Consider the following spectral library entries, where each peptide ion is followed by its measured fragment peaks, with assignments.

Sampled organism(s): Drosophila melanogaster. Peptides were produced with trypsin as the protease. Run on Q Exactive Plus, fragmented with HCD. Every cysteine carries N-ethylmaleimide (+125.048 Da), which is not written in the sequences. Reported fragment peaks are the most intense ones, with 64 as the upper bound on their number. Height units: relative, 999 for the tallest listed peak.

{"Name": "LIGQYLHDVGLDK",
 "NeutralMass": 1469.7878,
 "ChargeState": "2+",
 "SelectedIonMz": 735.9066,
 "msms": [[102.055, 84], [110.072, 151, "imm H"], [120.081, 727], [129.103, 320, "y1-H2O"], [130.087, 177, "y1-NH3"], [136.076, 241, "imm Y"], [137.117, 710], [147.113, 288, "y1"], [155.127, 115], [159.113, 92], [175.119, 85], [185.128, 148], [186.088, 150, "int GQ"], [199.181, 999, "a2"], [201.124, 78], [226.119, 87], [227.176, 398, "b2"], [252.180, 300], [262.140, 272, "y2"], [284.197, 112, "b3"], [299.172, 88, "int IGQ"], [301.224, 87], [332.164, 143], [349.151, 92, "int GQY"], [360.159, 91], [361.186, 77], [412.255, 129, "b4"], [429.181, 144], [432.246, 208, "y4"], [447.191, 96], [530.274, 91, "y9++"], [531.315, 229, "y5"], [575.319, 114, "b5"], [585.795, 74, "y10-NH3++"], [614.306, 76, "y11-NH3++"], [622.818, 951, "y11++"], [646.341, 205, "y6"], [679.361, 341, "y12++"], [718.385, 91], [727.399, 73], [741.389, 182], [763.404, 81], [783.400, 438, "y7"], [825.462, 78, "b7"], [849.401, 73], [896.486, 269, "y8"], [910.491, 77], [911.495, 396], [940.490, 124, "b8"], [944.462, 76], [962.471, 78], [963.475, 96], [976.954, 156], [983.506, 76], [993.490, 190], [1024.581, 92], [1033.495, 85], [1039.561, 83, "b9"], [1059.548, 372, "y9"], [1092.556, 108], [1110.527, 96], [1111.616, 231], [1244.628, 596, "y11"], [1324.691, 98, "b12"]]}
Chance of being right: 0.99

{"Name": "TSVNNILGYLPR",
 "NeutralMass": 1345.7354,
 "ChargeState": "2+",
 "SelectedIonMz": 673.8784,
 "msms": [[101.072, 193], [102.055, 152], [110.072, 219], [120.081, 810], [129.103, 249], [136.076, 441, "imm Y"], [137.117, 197], [143.118, 132, "int LG-CO"], [147.113, 129], [155.127, 71], [157.134, 87], [159.092, 100], [161.092, 99, "a2"], [171.077, 93, "b2-H2O"], [171.113, 85, "int LG"], [173.129, 186], [175.119, 180, "y1"], [183.149, 190, "int LP-CO"], [185.128, 173], [185.165, 88], [187.144, 157], [189.087, 202, "b2"], [193.097, 90, "int GY-CO"], [197.129, 70], [199.181, 97, "int IL-CO"], [200.140, 71], [201.124, 200], [211.144, 130, "int LP"], [214.119, 90, "int VN"], [215.139, 219], [219.149, 75], [221.092, 71, "int GY"], [227.176, 86, "int IL"], [243.134, 257], [261.127, 77], [270.145, 198, "b3-H2O"], [272.172, 350, "y2"], [273.119, 73], [282.181, 77], [314.171, 232], [342.177, 89, "int NNI"], [368.161, 75], [374.240, 182], [385.257, 204, "y3"], [434.257, 68], [499.215, 130, "b5-NH3"], [548.320, 106, "y4"], [584.305, 67], [605.341, 590, "y5"], [612.299, 101, "b6-NH3"], [629.324, 96, "b6"], [705.340, 79], [718.425, 999, "y6"], [761.883, 147], [765.496, 95], [805.376, 118], [815.390, 81], [818.424, 106], [831.510, 185, "y7"], [867.508, 125], [874.966, 102], [880.526, 81], [945.553, 179, "y8"], [1059.596, 315, "y9"]]}
Chance of being right: 0.99